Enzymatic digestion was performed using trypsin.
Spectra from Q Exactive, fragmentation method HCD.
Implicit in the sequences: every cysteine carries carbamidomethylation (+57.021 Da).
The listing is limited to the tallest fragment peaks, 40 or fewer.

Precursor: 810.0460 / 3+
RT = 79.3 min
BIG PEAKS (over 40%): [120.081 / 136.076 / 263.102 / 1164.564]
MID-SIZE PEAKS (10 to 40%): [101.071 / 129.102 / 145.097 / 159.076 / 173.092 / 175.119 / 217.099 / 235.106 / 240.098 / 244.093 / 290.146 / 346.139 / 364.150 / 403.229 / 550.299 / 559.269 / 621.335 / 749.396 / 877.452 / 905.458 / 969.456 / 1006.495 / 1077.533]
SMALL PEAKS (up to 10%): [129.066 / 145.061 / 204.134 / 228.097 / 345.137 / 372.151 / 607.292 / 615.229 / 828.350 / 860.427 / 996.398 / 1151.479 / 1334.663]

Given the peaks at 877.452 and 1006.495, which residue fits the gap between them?
The gap amounts to 129.043; the matching residue is glutamate (E) at residue mass 129.043.

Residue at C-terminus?
The residue is arginine (R).

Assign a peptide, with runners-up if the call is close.
SGSSASSSPASTSGLSAEQQAFLDR (99%)

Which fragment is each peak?
120.08 immonium F
1164.56 y10
621.34 y5
175.12 y1
1006.50 y8
550.30 y4
877.45 y7
749.40 y6
1077.53 y9
403.23 y3
290.15 y2
159.08 int SA
101.07 immonium Q
860.43 y7-NH3
1151.48 b14
1334.66 y12
145.06 b2
372.15 b5-H2O

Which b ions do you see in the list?
b2 and b14.

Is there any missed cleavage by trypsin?
Zero missed sites.

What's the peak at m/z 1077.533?
m/z 1077.533: y9, the last 9 residues (AEQQAFLDR), charge 1+.